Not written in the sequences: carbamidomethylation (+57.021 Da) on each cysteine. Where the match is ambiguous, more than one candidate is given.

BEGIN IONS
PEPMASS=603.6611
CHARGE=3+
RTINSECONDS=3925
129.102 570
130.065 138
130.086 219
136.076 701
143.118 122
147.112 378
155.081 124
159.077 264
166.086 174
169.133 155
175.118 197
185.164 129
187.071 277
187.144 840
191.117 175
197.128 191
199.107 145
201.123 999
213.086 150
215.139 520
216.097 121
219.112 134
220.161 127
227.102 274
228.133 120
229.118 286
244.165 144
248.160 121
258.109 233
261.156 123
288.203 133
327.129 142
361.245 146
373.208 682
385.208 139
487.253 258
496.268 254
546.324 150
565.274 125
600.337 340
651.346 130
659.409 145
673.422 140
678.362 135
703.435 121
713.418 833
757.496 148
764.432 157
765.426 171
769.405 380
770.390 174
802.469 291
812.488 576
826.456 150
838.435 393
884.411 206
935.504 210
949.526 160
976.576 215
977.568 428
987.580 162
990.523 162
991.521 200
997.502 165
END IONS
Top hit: TLASAGGPDNLVLLNPEK (confidence 0.90)
PTMs: none
Formula: C79H133N21O27
Backbone bonds with an ion: 8 of 17
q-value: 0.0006
Source protein: Alpha-adducin (ADD1, P35611)
Peak labels: 147.11 y1, 487.25 y4, 600.34 y5, 713.42 y6, 812.49 y7, 215.14 b2, 373.21 b4, 884.41 b10, 997.50 b11, 129.10 y1-H2O, 130.09 y1-NH3, 197.13 b2-H2O, 187.14 a2, 216.10 SAG internal, 327.13 PDN internal

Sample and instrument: The biological material was derived from Homo sapiens. Sample conditions: material: medulla oblongata; clinical group: normal. The proteins were cleaved with trypsin. How were the spectra acquired? On Q Exactive HF, using HCD.